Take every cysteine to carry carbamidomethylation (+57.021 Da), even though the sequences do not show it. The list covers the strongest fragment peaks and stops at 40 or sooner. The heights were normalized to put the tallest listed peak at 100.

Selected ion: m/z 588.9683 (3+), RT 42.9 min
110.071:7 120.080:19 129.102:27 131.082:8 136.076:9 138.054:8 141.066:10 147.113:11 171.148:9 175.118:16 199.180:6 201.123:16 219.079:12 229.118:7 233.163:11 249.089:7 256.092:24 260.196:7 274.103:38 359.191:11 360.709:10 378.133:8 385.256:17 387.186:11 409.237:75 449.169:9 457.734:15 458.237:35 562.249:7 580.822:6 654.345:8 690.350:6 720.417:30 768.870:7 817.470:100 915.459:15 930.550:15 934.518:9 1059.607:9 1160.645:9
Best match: ASDIAM[+15.9949]TELPPTHPIR
Probability: 99%
Other possibilities: none close
Modifications: oxidation on M6; Molecular formula: C76H125N21O25S; Theoretical neutral mass: 1763.8876 Da; Precursor error: -2.6 ppm; Matched intensity: 70%; Cleavages seen: 10 of 15; Organism: Homo sapiens
Fragment matches: 110.071 [imm H]; 131.082 [a2]; 141.066 [b2-H2O]; 175.118 [y1]; 201.123 [internal DI-CO]; 219.079 [internal AM[+15.9949]]; 229.118 [internal DI]; 249.089 [internal M[+15.9949]T]; 256.092 [b3-H2O]; 274.103 [b3]; 359.191 [a4]; 360.709 [y6^2]; 378.133 [internal M[+15.9949]TE]; 385.256 [y3]; 387.186 [b4]; 409.237 [y7^2]; 449.169 [internal AM[+15.9949]TE]; 580.822 [y10^2]; 654.345 [y11^2]; 720.417 [y6]; 817.470 [y7]; 930.550 [y8]; 1059.607 [y9]; 1160.645 [y10]

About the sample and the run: Sample source (organism): Homo sapiens. Frag. method: HCD.